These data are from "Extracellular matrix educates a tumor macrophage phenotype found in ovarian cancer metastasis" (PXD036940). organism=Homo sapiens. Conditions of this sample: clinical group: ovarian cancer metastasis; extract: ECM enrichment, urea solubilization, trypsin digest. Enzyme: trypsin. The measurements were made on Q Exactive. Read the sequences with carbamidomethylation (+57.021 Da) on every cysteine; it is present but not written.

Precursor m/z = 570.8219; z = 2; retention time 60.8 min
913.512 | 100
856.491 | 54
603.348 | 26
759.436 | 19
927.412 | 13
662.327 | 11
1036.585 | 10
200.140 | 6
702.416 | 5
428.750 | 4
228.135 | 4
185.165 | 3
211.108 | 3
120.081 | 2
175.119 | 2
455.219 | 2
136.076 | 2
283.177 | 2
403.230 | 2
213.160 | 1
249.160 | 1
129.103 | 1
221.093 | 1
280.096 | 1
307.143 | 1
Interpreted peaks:
175.119  y1 +R
403.230  y3 +VE
603.348  y5 +SI
702.416  y6 +V
759.436  y7 +G
856.491  y8 +P
428.750  y8++
913.512  y9 +G
228.135  b2 +NL
211.108  b2-NH3
200.140  a2
185.165  internal IV-CO
213.160  internal IV
Candidates:
  NLGPGVSIVER (confident, 99%)
Formula: C49H85N15O16 | Calculated monoisotopic mass: 1139.6299 Da | Error: -0.5 ppm | Bonds covered: 7 of 10 | Organism: Homo sapiens